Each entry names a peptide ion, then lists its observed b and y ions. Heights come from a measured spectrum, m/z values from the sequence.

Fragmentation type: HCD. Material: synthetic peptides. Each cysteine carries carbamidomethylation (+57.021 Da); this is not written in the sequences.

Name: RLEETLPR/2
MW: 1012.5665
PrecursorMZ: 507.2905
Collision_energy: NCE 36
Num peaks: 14
175.119 90 y1
270.192 6 b2
272.172 45 y2
315.166 1 b5++
385.256 16 y3
399.235 28 b3
486.303 59 y4
528.278 51 b4
615.346 47 y5
629.325 88 b5
742.409 94 b6
744.389 67 y6
839.462 19 b7
857.473 100 y7

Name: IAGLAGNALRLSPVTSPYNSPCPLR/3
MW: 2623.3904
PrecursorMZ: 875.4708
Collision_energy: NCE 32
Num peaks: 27
175.119 28 y1
185.128 42 b2
242.150 100 b3
288.203 9 y2
321.673 5 y5++
355.234 16 b4
385.256 15 y3
469.283 8 b10++
525.825 4 b11++
552.269 28 y9++
569.341 6 b12++
595.785 5 y10++
642.339 34 y5
729.371 24 y6
744.369 9 y13++
843.414 24 y7
844.427 20 y15++
1006.477 16 y8
1100.071 25 y20++
1103.530 59 y9
1137.674 21 b12
1190.562 21 y10
1220.642 17 y23++
1291.610 19 y11
1333.795 6 b14
1487.731 14 y13
1521.875 6 b16

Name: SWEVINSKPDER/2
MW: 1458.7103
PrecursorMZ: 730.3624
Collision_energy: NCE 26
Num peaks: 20
175.119 24 y1
274.119 56 b2
304.162 44 y2
403.161 83 b3
479.751 14 y8++
502.230 67 b4
516.241 76 y4
529.285 38 y9++
593.807 47 y10++
615.314 18 b5
644.336 25 y5
729.357 5 b6
731.368 62 y6
816.389 12 b7
845.411 100 y7
958.495 84 y8
1057.564 36 y9
1156.563 18 b10
1186.606 32 y10
1285.606 6 b11